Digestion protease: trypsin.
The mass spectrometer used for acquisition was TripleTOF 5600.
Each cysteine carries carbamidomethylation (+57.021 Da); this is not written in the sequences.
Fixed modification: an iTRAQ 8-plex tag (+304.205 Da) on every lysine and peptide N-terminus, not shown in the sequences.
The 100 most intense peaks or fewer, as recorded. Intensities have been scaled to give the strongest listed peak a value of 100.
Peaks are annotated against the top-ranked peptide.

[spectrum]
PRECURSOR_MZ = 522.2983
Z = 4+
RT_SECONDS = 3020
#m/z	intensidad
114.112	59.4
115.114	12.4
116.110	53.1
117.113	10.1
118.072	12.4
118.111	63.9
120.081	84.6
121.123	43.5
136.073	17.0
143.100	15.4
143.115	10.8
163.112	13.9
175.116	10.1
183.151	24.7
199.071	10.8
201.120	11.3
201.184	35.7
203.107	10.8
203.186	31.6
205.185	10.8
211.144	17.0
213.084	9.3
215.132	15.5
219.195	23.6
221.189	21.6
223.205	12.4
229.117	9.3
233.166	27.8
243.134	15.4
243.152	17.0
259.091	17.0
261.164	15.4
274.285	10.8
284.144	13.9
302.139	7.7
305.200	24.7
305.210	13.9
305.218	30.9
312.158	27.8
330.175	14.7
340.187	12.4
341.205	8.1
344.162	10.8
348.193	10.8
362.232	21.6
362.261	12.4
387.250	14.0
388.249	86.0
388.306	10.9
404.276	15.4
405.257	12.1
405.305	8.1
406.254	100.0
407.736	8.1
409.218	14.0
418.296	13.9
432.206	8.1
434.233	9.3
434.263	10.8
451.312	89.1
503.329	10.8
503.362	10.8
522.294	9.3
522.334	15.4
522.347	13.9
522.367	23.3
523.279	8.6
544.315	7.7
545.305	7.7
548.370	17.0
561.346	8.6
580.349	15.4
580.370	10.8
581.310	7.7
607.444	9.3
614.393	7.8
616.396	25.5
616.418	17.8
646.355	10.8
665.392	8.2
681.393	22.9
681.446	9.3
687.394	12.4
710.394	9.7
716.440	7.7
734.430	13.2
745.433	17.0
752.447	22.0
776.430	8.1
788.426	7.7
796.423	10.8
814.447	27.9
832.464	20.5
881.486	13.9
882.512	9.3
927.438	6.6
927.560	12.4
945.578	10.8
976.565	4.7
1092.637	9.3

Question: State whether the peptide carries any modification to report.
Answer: No reportable modification.

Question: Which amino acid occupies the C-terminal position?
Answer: Lysine, symbol K.

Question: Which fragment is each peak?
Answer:
451.312	y1+ +K
580.370	y2+ +E
681.393	y3+ +T
341.205	y3++
752.447	y4+ +A
881.486	y5+ +E
406.254	b1+ +T
616.396	b3+ +PI
745.433	b4+ +E
832.464	b5+ +S
1092.637	b7+ +LF
734.430	y4-H2O+
976.565	y6-H2O+
814.447	b5-H2O+
927.560	b6-H2O+
340.187	PIE internal
305.210	whole tag
114.112	reporter
115.114	reporter
116.110	reporter
117.113	reporter
118.111	reporter

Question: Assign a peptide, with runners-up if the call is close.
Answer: TPIESLFIEATEK
Assignment confidence: confident, 99%

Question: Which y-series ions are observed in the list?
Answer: y1, y2, y3, y4 and y5.

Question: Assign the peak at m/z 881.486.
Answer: Peak m/z 881.486 -> y5+: the last 5 residues (EATEK), charge 1+.

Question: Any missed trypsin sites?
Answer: No missed sites.

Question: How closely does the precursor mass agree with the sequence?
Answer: Calc. m/z 522.3028, error -8.5 ppm.